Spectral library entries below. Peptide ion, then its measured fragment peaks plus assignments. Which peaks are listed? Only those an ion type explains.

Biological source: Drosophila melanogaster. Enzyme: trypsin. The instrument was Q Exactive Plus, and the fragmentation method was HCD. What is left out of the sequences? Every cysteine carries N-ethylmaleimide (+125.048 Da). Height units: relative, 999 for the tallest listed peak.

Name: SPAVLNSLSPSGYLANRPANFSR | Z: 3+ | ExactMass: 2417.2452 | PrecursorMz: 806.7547
(169.097,67) (int PA)
(171.113,29) (int AV)
(173.129,23) (int SL-CO)
(175.119,132) (y1)
(185.092,151) (b2)
(185.165,29) (int VL-CO)
(201.123,48) (int SL)
(213.160,24) (int VL)
(228.134,28) (a3)
(238.119,56) (b3-H2O)
(256.129,537) (b3)
(268.165,83) (int PAV)
(327.203,228) (a4)
(337.186,34) (b4-H2O)
(355.198,331) (b4)
(381.249,41) (int PAVL)
(440.287,52) (a5)
(450.271,58) (b5-H2O)
(468.282,129) (b5)
(582.325,32) (b6)
(669.358,38) (b7)
(691.350,23) (y6)
(726.866,22) (y13 2+)
(775.397,344) (y14 2+)
(777.747,62) (y22 3+)
(800.754,41) (precursor-H2O 3+)
(810.403,22) (y15-NH3 2+)
(818.913,518) (y15 2+)
(875.456,357) (y16 2+)
(909.966,32) (y17-H2O 2+)
(918.971,428) (y17 2+)
(966.988,30) (y18-H2O 2+)
(967.482,105) (y18-NH3 2+)
(975.993,903) (y18 2+)
(1015.513,27) (y9-NH3)
(1023.528,34) (y19-H2O 2+)
(1024.022,102) (y19-NH3 2+)
(1032.535,999) (y9)
(1082.071,226) (y20 2+)
(1117.588,136) (y21 2+)
How sure: 99%

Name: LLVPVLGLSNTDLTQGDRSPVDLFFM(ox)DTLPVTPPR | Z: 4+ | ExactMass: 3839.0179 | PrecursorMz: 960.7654
(263.070,31) (int M(ox)D)
(295.111,31) (int FM(ox))
(296.197,20) (int VPV)
(298.176,51) (int PVT)
(310.213,56) (int LVP)
(324.695,17) (y6-H2O 2+)
(326.244,62) (b3)
(333.700,102) (y6 2+)
(346.107,67) (int M(ox)DT-H2O)
(352.198,21) (y3-NH3)
(364.118,20) (int M(ox)DT)
(367.234,68) (int PVLG)
(369.225,333) (y3)
(371.229,88) (int LGLS)
(410.139,44) (int FM(ox)D)
(423.297,26) (b4)
(470.273,145) (y4)
(480.318,36) (int PVLGL)
(522.366,28) (b5)
(557.205,29) (int FFM(ox)D)
(569.341,35) (y5)
(635.449,43) (b6)
(645.332,18) (y11 2+)
(666.394,999) (y6)
(692.471,19) (b7)
(779.477,107) (y7)
(805.557,19) (b8)
(880.522,104) (y8)
(995.552,127) (y9)
(1078.586,33) (y10-CH4SO)
(1142.587,78) (y10)
(1146.116,47) (b22 2+)
(1172.270,20) (y32 3+)
(1172.603,52) (y32 3+ 13C)
(1202.662,37) (b23 2+)
(1225.664,23) (y11-CH4SO)
(1271.642,23) (y11-H2O)
(1276.193,33) (b24 2+)
(1289.657,51) (y11)
(1518.245,17) (y27 2+)
How sure: 99%

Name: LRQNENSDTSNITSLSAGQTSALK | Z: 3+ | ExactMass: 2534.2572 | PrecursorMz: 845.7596
(186.088,42) (int GQ)
(202.082,50) (int NS)
(215.139,44) (int IT)
(242.186,65) (y2-H2O)
(260.197,47) (y2)
(418.266,62) (y4)
(519.313,50) (y5)
(529.749,96) (b9 2+)
(564.259,110) (b10-H2O 2+)
(621.279,230) (b11-H2O 2+)
(630.284,311) (b11 2+)
(641.339,51) (b5)
(677.820,86) (b12-H2O 2+)
(686.825,436) (b12 2+)
(704.394,552) (y7)
(728.346,114) (b13-H2O 2+)
(728.836,62) (b13-NH3 2+)
(737.349,207) (b13 2+)
(772.360,82) (b14-NH3 2+)
(775.431,424) (y8)
(780.865,72) (b14 2+)
(828.404,97) (b15-H2O 2+)
(847.433,71) (y17 2+)
(862.463,999) (y9)
(872.415,55) (b16-NH3 2+)
(880.930,51) (b16 2+)
(957.440,153) (b8)
(975.548,258) (y10)
(1058.486,64) (b9)
(1062.578,431) (y11)
(1127.501,67) (b10-H2O)
(1145.516,49) (b10)
(1163.627,630) (y12)
(1259.559,304) (b11)
(1344.657,50) (a12)
(1372.650,204) (b12)
How sure: 99%

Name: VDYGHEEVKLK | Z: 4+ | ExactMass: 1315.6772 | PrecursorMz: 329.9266
(101.108,55) (K immonium)
(102.056,73) (E immonium)
(110.072,181) (H immonium)
(129.102,999) (y1-H2O)
(130.086,371) (y1-NH3)
(136.076,397) (Y immonium)
(147.113,795) (y1)
(242.186,149) (y2-H2O)
(243.171,45) (y2-NH3)
(244.184,167) (y4 2+)
(260.197,526) (y2)
(324.130,50) (int GHE)
(364.222,65) (y6-H2O 2+)
(368.201,186) (y9 3+)
(388.292,77) (y3)
(406.542,44) (y10 3+)
(441.758,133) (y7 2+)
(453.174,55) (int GHEE)
(461.262,165) (y8-H2O 2+)
(470.267,803) (y8 2+)
(551.798,168) (y9 2+)
(727.435,42) (y6-H2O)
(745.446,159) (y6)
How sure: 99%

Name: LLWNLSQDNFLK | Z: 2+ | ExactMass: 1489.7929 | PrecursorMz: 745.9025
(120.081,280) (F immonium)
(129.103,345) (y1-H2O)
(130.086,114) (y1-NH3)
(147.113,210) (y1)
(159.092,999) (W immonium)
(173.129,51) (int LS-CO)
(183.113,47) (int LS-H2O)
(199.181,794) (a2)
(200.139,44) (int NL-CO)
(201.123,96) (int LS)
(227.176,380) (b2)
(228.135,85) (int NL)
(260.197,95) (y2)
(272.176,54) (int LW-CO)
(273.135,47) (int WN-CO)
(300.171,41) (int LW)
(301.130,272) (int WN)
(407.265,70) (y3)
(413.255,55) (b3)
(414.214,163) (int LWN)
(510.272,48) (b4-NH3)
(521.309,126) (y4)
(527.299,124) (b4)
(623.359,36) (b5-NH3)
(624.307,172) (y10-NH3 2+)
(632.823,80) (y10 2+)
(636.333,108) (y5)
(640.382,63) (b5)
(737.393,90) (precursor-NH3 2+)
(764.393,134) (y6)
(851.426,828) (y7)
(947.491,33) (y8-NH3)
(964.510,391) (y8)
(1061.527,109) (y9-NH3)
(1078.553,499) (y9)
(1247.601,50) (y10-NH3)
(1264.633,408) (y10)
How sure: 99%

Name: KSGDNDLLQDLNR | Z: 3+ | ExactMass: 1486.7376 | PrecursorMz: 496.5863
(112.087,59) (R-NH3 immonium)
(158.093,64) (y1-NH3)
(175.119,675) (y1)
(272.136,88) (y2-NH3)
(289.162,114) (y2)
(309.131,88) (b6 2+)
(314.164,186) (y5-H2O 2+)
(343.162,112) (int NDL)
(402.246,390) (y3)
(517.274,563) (y4)
(617.253,918) (b6)
(627.319,139) (y5-H2O)
(628.303,285) (y5-NH3)
(645.332,999) (y5)
(702.340,102) (a7)
(712.327,78) (b7-H2O)
(713.316,68) (b7-NH3)
(730.337,847) (b7)
(758.417,343) (y6)
(843.419,116) (b8)
How sure: 99%